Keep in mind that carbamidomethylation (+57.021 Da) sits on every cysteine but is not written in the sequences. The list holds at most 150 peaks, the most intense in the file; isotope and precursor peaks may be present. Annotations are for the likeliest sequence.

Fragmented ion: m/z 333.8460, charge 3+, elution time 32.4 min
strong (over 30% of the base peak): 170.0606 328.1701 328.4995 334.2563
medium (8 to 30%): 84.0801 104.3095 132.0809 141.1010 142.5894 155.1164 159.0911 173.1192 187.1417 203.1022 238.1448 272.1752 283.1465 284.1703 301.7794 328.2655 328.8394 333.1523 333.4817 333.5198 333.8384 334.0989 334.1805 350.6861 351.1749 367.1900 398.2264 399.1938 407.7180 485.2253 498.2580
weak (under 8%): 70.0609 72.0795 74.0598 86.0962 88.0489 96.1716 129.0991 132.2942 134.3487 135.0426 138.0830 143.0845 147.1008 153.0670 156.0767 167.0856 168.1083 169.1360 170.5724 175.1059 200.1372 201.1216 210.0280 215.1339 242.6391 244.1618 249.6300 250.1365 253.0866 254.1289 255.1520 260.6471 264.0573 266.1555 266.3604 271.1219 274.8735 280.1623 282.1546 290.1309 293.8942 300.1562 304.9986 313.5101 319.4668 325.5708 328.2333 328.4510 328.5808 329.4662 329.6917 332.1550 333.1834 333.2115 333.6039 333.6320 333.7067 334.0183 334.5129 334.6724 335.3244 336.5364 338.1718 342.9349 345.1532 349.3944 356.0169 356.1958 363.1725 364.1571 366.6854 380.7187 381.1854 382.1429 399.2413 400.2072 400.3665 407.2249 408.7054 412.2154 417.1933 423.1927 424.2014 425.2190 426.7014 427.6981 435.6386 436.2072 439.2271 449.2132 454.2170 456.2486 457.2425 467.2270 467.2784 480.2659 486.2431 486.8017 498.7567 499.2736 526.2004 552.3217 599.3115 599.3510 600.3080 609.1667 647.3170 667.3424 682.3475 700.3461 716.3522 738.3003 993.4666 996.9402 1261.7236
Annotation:
m/z 328.17: p-NH3 3+
m/z 159.09: Imm-W
m/z 350.69: y6 2+
m/z 272.18: a2
m/z 284.17: y2
m/z 142.59: y2 2+
m/z 399.19: y3
m/z 84.08: Imm-K-NH3
m/z 498.26: y4
m/z 398.23: y7-H2O 2+
m/z 381.19: y3-H2O
m/z 599.31: y5
m/z 407.22: y7 2+
m/z 74.06: y1 2+
m/z 300.16: y5 2+
m/z 72.08: Imm-V
m/z 86.10: Imm-L/I
m/z 682.35: y6-H2O
m/z 282.15: b2-H2O
m/z 417.19: internal TTVD
m/z 716.35: b6
m/z 700.35: y6
Leading candidate: WLTTVDHK (almost certain, 99%)
Modified residues: none | Precursor mass error: -2.4 ppm | Matched intensity: 26% | Bonds covered: 7 of 7 | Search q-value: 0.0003 | Observed mass: 998.516 Da | Residues the ladder does not order: none

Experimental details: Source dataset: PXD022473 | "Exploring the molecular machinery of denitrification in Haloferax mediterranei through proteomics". Species sampled: Haloferax mediterranei ATCC 33500. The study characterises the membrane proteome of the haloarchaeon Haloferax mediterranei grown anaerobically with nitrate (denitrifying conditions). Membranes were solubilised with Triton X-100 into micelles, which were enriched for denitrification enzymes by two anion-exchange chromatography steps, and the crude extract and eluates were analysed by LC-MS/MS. Sample details: strain: R-4 (ATCC 33500); material: membrane fraction (detergent micelles); genotype: wild type; treatment: anaerobic with 50 mM nitrate (denitrifying); time: 6 days anaerobic incubation; medium: 20% salt water with 0.5% yeast extract; extract: Triton X-100 solubilised membrane proteins; method: reversed-phase peptide LC, positive ESI QTOF, Auto MS/MS. Digestion was done with trypsin. The spectra were recorded with CID fragmentation.